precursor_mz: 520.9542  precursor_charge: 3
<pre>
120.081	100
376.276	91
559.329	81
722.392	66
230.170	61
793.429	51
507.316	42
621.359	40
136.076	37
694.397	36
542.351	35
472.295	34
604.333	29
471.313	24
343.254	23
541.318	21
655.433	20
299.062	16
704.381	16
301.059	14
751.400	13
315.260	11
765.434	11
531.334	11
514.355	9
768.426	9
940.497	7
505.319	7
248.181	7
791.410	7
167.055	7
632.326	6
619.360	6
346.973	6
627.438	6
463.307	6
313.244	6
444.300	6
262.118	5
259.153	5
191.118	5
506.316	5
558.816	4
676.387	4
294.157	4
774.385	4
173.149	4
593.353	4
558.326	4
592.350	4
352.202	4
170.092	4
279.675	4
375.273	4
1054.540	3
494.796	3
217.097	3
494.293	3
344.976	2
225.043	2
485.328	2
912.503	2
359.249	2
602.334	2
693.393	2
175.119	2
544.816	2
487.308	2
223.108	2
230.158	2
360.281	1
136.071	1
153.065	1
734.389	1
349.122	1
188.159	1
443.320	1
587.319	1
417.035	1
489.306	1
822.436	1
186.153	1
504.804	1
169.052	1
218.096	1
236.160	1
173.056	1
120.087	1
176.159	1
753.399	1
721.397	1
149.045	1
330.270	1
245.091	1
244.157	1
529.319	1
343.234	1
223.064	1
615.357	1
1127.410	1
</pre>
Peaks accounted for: 376.28 is y(1) +K[TMT6plex] | 507.32 is y(2) +M | 621.36 is y(3) +N | 768.43 is y(4) +F | 343.25 is b(1) +[TMT6plex]-L | 472.30 is b(2) +E | 559.33 is b(3) +S | 722.39 is b(4) +Y | 793.43 is b(5) +A | 940.50 is b(6) +F | 1054.54 is b(7) +N | 359.25 is y(1)-NH3 | 489.31 is y(2)-H2O | 604.33 is y(3)-NH3 | 751.40 is y(4)-NH3 | 822.44 is y(5)-NH3 | 541.32 is b(3)-H2O | 704.38 is b(4)-H2O | 315.26 is a(1) | 444.30 is a(2) | 531.33 is a(3) | 694.40 is a(4) | 765.43 is a(5) | 912.50 is a(6) | 262.12 is int. FN | 120.08 is F immonium | 136.08 is Y immonium | 230.17 is cleaved tag
Putative peptide: [TMT6plex]-LESYAFNMK[TMT6plex]
Match confidence: very strong, 99%
Error: -1.0 ppm | Bonds covered: 8 of 8 | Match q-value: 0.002 | Measured neutral mass: 1559.841 Da | Cleavage: one end was not made by the enzyme

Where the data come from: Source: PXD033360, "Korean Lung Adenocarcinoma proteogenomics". Sample source (organism): Homo sapiens. Sample conditions: material: lung tissue; clinical group: never-smoker lung adenocarcinoma without EGFR or ALK alteration; extract: tryptic peptides, high-pH reversed-phase fraction, global proteome; fraction: 10. Digestion was done with trypsin. Data were collected with HCD fragmentation on Q Exactive.